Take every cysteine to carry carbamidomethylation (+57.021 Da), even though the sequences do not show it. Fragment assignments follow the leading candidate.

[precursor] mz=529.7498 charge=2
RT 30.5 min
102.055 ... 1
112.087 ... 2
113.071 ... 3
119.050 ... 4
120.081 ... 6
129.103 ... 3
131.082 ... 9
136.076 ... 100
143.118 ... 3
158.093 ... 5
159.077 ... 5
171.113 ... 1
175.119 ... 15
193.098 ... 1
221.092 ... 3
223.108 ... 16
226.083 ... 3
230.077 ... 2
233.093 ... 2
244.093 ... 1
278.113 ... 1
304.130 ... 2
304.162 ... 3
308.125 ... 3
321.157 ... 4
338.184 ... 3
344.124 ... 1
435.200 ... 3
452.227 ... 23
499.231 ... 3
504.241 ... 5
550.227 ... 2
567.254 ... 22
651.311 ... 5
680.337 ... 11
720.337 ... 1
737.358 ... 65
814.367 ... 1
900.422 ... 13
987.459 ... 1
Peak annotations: 175.119 (y1 +R), 338.184 (y2 +Y), 452.227 (y3 +N), 567.254 (y4 +D), 680.337 (y5 +I), 737.358 (y6 +G), 900.422 (y7 +Y), 987.459 (y8 +S), 159.077 (b2 +AS), 158.093 (y1-17), 321.157 (y2-17), 435.200 (y3-17), 550.227 (y4-17), 720.337 (y6-17), 304.130 (b3-18), 131.082 (a2), 143.118 (int GI-28), 171.113 (int GI), 193.098 (int YG-28), 221.092 (int YG), 230.077 (int DN), 278.113 (int NY), 308.125 (int SYG), 112.087 (imm. R-17), 136.076 (imm. Y)
Top candidate: ASYGIDNYR 99%
Modified residues: none | Monoisotopic mass: 1057.4829 Da | Precursor mass error: +2.1 ppm | Share of listed intensity explained: 84% | Backbone bonds with an ion: 8 of 8 | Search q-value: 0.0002 | Source protein: Band 7 protein (TPE_0774, S5ZT26) | Protein positions: 96-104 | Precursor neutral mass: 1057.485 Da | Order not shown by the fragments: none

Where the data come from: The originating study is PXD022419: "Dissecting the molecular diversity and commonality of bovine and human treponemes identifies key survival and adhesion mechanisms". The peptides come from proteins digested with trypsin. MS/MS acquired on Q Exactive.